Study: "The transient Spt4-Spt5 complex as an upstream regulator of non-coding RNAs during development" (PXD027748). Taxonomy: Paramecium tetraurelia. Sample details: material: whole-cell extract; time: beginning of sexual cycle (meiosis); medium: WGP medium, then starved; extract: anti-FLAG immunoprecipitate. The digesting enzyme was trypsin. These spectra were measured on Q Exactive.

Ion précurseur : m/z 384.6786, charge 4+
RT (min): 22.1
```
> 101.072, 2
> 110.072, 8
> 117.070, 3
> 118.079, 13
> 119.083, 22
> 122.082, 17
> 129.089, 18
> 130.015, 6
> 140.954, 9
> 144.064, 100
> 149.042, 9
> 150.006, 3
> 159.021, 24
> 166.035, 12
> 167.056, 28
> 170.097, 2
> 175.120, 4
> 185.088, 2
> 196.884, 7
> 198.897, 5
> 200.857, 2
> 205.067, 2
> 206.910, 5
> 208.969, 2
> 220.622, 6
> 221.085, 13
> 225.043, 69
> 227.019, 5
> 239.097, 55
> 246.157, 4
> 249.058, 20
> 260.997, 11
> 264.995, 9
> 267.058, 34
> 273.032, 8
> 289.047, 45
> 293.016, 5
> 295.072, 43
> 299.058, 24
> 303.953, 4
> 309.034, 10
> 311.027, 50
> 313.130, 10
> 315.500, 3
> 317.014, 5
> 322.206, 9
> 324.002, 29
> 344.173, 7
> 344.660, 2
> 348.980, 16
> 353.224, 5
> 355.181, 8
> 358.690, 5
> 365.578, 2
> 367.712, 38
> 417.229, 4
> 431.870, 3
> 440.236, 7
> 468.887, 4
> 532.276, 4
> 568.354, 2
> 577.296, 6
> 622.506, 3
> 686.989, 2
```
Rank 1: NQDDTEKQHGHAR (prob. 90%)
Mods: none; Elemental formula: C60H94N24O24; Monoisotopic mass: 1534.6873 Da; Error: -1.3 ppm
Peak identities: imm Q (101.072), imm H (110.072), y_1 (175.120), y_4(2+) (220.622), y_2 (246.157), y_7(2+) (417.229), y_11(3+) (431.870), y_4 (440.236), y_9(2+) (532.276), y_5 (577.296)